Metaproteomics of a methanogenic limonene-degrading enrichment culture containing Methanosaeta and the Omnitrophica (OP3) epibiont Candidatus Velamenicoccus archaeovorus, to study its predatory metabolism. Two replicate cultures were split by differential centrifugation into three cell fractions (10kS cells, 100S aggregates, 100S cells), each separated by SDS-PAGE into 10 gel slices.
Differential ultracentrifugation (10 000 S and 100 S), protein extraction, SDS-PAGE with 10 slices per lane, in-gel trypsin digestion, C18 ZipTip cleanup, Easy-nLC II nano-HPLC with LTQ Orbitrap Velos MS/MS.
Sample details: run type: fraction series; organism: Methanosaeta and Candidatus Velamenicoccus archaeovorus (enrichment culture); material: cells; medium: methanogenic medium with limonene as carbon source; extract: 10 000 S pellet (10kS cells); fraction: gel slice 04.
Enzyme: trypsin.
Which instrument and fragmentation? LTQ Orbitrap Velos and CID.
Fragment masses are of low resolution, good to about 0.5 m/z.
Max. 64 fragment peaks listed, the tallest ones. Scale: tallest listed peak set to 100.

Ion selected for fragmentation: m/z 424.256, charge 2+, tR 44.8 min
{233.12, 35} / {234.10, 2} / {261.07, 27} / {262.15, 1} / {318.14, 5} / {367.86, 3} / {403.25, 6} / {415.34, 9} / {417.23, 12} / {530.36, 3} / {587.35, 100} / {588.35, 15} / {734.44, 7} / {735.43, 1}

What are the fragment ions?
587.35 = y6; 233.12 = a2; 261.07 = b2; 588.35 = y6 M+1; 417.23 = y4; 415.34 = parent-H2O^2; 734.44 = y7; 403.25 = a4; 318.14 = b3; 367.86 = y7^2; 530.36 = y5; 735.43 = y7 M+1

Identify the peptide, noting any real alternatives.
LFGIGNVK
Assignment confidence: near certain